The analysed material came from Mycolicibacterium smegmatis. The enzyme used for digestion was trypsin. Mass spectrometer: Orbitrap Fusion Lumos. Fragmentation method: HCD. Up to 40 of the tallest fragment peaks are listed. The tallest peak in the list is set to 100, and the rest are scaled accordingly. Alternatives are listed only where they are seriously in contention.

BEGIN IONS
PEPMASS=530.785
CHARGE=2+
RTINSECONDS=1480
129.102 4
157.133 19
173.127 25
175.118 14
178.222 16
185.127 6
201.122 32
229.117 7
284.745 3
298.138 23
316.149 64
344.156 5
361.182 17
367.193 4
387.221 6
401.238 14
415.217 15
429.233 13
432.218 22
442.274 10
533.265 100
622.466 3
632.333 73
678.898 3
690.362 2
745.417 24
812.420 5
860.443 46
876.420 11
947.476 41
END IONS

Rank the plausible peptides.
ISDLVTAGER
Estimated confidence: almost certain

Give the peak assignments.
533.265  y5
632.333  y6
316.149  b3
860.443  y8
947.476  y9
201.122  b2
173.127  a2
745.417  y7
298.138  b3-H2O
432.218  y4
361.182  y3
415.217  SDLV internal
175.118  y1
401.238  a4
429.233  b4
229.117  DL internal
344.156  y3-NH3

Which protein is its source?
Transmembrane protein (MSMEG_2668, A0QVR6), residues 65 to 74.

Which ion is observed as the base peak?
The annotation at m/z 533.265 is y5, which stands for the last 5 residues (TAGER), charge 1+.

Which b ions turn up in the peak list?
b2, b3 and b4.